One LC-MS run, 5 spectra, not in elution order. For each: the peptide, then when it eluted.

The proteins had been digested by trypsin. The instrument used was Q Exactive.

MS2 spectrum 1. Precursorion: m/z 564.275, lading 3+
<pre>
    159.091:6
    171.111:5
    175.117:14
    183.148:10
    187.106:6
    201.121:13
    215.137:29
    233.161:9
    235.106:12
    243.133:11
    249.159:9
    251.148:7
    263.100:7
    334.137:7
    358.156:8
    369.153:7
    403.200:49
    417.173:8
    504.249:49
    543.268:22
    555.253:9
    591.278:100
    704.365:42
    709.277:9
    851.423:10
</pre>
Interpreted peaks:
175.117,y1 +R
403.200,y4 +GGN
504.249,y5 +T
591.278,y6 +S
704.365,y7 +L
851.423,y8 +F
243.133,b2 +IE
358.156,b3 +D
215.137,a2
201.121,internal-LS
235.106,internal-DF-CO
263.100,internal-DF
334.137,internal-DFA
Best hit: IEDFATYFLSTGGNR
Estimated confidence: 99%
tR = 113.1 min

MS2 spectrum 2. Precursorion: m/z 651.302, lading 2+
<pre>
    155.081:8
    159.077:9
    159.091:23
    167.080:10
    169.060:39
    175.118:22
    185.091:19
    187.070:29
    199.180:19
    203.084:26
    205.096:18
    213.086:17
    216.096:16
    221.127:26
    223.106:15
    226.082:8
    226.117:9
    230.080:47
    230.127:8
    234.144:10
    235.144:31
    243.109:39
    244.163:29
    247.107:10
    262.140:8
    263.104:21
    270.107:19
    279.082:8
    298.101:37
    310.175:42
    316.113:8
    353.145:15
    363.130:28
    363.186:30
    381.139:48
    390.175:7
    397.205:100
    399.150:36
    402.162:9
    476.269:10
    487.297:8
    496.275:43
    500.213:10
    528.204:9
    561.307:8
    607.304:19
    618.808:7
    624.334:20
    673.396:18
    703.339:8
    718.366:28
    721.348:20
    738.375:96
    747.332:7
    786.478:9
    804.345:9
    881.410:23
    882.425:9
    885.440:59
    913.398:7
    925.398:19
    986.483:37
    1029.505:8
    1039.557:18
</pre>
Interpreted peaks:
310.175,y2 +YK
397.205,y3 +S
496.275,y4 +V
624.334,y5 +Q
738.375,y6 +N
885.440,y7 +F
986.483,y8 +T
187.070,b2 +EG
316.113,b3 +E
607.304,y5-NH3
721.348,y6-NH3
169.060,b2-H2O
298.101,b3-H2O
399.150,b4-H2O
159.077,a2
243.109,internal-NQ
390.175,internal-FNQ
Best hit: EGETFNQVSYK
Estimated confidence: 99%
tR = 49.3 min

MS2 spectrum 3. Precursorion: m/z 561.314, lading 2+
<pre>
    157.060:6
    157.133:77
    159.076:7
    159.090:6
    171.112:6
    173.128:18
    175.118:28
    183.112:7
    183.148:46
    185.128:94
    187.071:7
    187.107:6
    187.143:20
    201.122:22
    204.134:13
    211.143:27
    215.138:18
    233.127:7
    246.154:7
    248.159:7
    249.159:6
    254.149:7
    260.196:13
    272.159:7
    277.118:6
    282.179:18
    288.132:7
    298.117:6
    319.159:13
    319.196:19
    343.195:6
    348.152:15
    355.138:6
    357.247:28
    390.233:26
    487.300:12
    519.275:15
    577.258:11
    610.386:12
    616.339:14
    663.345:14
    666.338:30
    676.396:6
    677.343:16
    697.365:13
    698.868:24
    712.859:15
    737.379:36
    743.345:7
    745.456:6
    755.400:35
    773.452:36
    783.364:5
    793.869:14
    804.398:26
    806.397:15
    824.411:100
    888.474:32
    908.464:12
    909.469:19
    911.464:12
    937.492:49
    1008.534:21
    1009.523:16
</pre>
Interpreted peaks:
248.159,y2 +TK
319.196,y3 +A
390.233,y4 +A
519.275,y5 +E
666.338,y6 +F
737.379,y7 +A
824.411,y8 +S
937.492,y9 +I
1008.534,y10 +A
185.128,b2 +IA
806.397,y8-H2O
157.133,a2
254.149,internal-AIS-H2O
272.159,internal-AIS
343.195,internal-AISA
348.152,internal-AFE
Best hit: IAISAFEAATK
Estimated confidence: 99%
tR = 76.1 min

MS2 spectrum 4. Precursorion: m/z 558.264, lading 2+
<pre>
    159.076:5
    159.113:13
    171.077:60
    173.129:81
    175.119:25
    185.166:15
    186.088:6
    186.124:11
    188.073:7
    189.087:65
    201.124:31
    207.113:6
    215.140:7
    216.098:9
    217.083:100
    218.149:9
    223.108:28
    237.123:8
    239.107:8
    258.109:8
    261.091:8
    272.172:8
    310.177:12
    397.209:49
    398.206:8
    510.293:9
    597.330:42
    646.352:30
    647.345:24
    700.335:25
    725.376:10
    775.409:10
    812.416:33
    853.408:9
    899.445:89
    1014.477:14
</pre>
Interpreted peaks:
310.177,y2 +YK
397.209,y3 +S
510.293,y4 +L
597.330,y5 +S
812.416,y7 +SQ
899.445,y8 +S
1014.477,y9 +D
217.083,b2 +TD
189.087,a2
173.129,internal-SL-CO
201.124,internal-SL
216.098,internal-SQ
Best hit: TDSSQSLSYK
Estimated confidence: 99%
tR = 29.1 min

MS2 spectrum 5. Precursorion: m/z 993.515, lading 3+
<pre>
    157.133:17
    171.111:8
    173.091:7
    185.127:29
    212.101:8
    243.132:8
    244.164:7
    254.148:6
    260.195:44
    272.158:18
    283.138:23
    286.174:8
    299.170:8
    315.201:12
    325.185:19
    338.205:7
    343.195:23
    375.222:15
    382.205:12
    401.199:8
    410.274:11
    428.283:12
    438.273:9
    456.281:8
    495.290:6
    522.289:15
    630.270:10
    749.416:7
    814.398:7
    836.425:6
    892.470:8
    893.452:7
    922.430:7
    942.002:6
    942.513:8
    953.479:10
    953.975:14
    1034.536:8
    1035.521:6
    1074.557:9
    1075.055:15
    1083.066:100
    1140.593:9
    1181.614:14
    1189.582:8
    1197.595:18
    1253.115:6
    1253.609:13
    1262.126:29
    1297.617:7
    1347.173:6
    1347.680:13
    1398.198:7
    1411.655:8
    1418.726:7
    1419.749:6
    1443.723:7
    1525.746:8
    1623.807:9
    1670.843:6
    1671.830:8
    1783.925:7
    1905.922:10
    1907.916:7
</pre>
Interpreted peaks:
260.195,y2 +LK
375.222,y3 +D
522.289,y4 +F
749.416,y6 +NL
1181.614,y9 +RFE
1443.723,y11 +FD
1670.843,y13 +NI
1783.925,y14 +I
892.470,y14++
942.002,y15++ +V
1034.536,y17++ +GQ
1083.066,y18++ +P
1197.595,y20++ +ND
1262.126,y21++ +E
1347.173,y23++ +GI
185.127,b2 +LA
286.174,b3 +T
343.195,b4 +G
456.281,b5 +I
1074.557,y18-NH3++
1253.115,y21-H2O++
1253.609,y21-NH3++
325.185,b4-H2O
438.273,b5-H2O
157.133,a2
315.201,a4
428.283,a5
171.111,internal-GI
173.091,internal-AT
243.132,internal-IE
254.148,internal-TGI-H2O
272.158,internal-TGI
283.138,internal-PGQ
382.205,internal-PGQV
401.199,internal-TGIE
495.290,internal-PGQVI
1075.055,y18-NH3++ isotope
1347.680,y23++ isotope
Best hit: LATGIENDPGQVINIFDRFENLFDLK
Estimated confidence: 99%
tR = 144.8 min